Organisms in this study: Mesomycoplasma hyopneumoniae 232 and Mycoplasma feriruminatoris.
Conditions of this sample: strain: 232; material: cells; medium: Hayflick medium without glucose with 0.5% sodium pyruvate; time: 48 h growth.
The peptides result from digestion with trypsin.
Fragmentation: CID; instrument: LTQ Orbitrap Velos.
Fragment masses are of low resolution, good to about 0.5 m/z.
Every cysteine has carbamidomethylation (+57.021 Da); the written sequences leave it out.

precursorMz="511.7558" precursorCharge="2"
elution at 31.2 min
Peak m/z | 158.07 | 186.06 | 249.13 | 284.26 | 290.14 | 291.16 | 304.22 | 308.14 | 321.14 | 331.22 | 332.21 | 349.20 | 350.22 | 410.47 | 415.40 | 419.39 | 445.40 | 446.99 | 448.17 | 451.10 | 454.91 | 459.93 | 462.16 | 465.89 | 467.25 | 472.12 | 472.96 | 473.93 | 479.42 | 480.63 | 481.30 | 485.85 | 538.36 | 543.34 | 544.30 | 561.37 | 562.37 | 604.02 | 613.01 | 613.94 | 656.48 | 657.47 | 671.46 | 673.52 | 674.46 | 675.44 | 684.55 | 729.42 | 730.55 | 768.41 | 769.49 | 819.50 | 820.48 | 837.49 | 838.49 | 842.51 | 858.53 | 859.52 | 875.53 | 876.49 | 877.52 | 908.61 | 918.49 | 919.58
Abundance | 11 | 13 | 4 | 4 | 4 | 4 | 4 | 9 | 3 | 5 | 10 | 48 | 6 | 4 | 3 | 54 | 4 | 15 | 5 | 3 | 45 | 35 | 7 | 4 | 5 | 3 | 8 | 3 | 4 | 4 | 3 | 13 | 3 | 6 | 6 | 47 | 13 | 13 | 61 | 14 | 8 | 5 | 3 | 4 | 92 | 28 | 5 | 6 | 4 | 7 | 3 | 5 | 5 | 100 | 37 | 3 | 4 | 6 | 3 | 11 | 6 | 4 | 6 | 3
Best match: NAYINYHK
ID confidence: near certain, 99%
Modified residues: none | Monoisotopic mass: 1021.4981 Da | Precursor mass error: -1.1 ppm | Backbone bonds with an ion: 6 of 7 | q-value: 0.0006 | From protein: Oligopeptidase F (pepF, Q600D5) | Position in protein: 211-218 | Observed mass: 1021.497 Da | Stretches of unproven order: N5-Y6
Peak assignments: {"a2+": 158.07, "b2+": 186.06, "y2+": 284.26, "a3+": 321.14, "b3-H2O+": 331.22, "b3-NH3+": 332.21, "b3+": 349.20, "b3+ 13C": 350.22, "y6++": 419.39, "y7++": 454.91, "y4-H2O+": 543.34, "y4+": 561.37, "y4+ 13C": 562.37, "y5+": 674.46, "y5+ 13C": 675.44, "y6-H2O+": 819.50, "y6+": 837.49, "y6+ 13C": 838.49, "b7-H2O+": 858.53, "b7-NH3+": 859.52, "b7+": 876.49, "b7+ 13C": 877.52, "y7+": 908.61}